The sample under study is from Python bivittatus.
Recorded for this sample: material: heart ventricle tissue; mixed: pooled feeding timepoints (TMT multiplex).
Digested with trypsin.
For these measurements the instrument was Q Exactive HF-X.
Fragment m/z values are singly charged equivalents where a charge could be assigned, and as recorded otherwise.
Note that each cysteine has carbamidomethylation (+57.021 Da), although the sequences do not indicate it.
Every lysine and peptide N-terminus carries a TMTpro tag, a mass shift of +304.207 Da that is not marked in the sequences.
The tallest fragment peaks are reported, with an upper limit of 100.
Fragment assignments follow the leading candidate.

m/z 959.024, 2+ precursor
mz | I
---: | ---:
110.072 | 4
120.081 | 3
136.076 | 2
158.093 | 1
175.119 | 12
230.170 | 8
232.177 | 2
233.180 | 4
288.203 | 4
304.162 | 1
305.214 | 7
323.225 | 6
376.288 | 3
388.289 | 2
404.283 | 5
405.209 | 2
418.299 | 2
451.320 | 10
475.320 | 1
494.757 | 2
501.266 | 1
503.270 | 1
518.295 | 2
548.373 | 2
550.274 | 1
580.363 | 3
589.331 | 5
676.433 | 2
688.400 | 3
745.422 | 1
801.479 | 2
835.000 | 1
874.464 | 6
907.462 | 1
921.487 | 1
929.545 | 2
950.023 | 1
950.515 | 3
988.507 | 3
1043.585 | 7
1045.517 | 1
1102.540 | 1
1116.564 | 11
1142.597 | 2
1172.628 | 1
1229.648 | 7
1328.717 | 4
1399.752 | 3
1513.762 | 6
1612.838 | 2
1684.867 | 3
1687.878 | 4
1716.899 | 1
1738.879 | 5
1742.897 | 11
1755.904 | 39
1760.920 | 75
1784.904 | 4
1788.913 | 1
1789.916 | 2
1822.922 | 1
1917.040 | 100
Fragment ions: 120.081 immonium F; 158.093 y1-NH3; 175.119 y1; 304.162 y2; 305.214 cleaved tag; 376.288 a1; 404.283 b1; 405.209 y3; 501.266 y4-NH3; 518.295 y4; 589.331 y5; 688.400 y6; 745.422 b4; 801.479 y7; 874.464 b5; 929.545 y8; 950.023 precursor-H2O(2+); 950.515 precursor-NH3(2+); 988.507 b6; 1043.585 y9; 1116.564 b7; 1172.628 y10; 1229.648 b8; 1328.717 b9; 1399.752 b10; 1513.762 y13; 1917.040 precursor
Best candidate: VD(-h2o)FPENQLVALTER
Chance of being right: 0.85
Modifications: dehydration on D2
Bonds covered: 11 of 13
Species: Python bivittatus